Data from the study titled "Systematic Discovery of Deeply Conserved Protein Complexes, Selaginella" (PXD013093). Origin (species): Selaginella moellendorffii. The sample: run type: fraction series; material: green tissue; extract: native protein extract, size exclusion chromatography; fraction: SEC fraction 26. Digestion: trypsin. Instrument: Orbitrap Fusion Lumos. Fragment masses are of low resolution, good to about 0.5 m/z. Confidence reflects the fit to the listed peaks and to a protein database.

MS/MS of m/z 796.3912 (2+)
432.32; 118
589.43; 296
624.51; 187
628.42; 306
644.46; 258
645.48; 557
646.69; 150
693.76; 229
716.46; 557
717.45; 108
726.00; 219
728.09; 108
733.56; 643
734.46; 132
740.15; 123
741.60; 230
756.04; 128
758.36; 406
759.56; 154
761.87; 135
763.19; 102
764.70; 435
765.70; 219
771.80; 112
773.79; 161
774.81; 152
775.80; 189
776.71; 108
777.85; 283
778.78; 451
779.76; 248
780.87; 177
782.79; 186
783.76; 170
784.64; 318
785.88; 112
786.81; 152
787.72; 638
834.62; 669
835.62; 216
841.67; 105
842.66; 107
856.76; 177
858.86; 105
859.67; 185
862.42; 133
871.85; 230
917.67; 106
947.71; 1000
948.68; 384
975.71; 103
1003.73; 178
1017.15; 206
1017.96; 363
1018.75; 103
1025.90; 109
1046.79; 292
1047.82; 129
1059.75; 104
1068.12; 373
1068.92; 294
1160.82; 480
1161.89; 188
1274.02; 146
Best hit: M[Oxidation]GNINVLTGSN[Deamidated]GEIR
Estimated confidence: 90%
Calculated mass: 1590.7672 Da
Precursor error: +0.4 ppm
Precursor neutral mass: 1590.768 Da
Fragment assignments: [(589.43, "y5"), (733.56, "y7"), (834.62, "y8"), (947.71, "y9"), (1046.79, "y10"), (1160.82, "y11"), (1274.02, "y12"), (432.32, "b4"), (645.48, "b6"), (859.67, "b8"), (1003.73, "b10"), (628.42, "b6-NH3"), (741.60, "b7-NH3"), (841.67, "b8-H2O"), (842.66, "b8-NH3"), (975.71, "a10"), (787.72, "precursor-H2O 2+"), (734.46, "y7 13C"), (835.62, "y8 13C"), (948.68, "y9 13C"), (1047.82, "y10 13C"), (1161.89, "y11 13C")]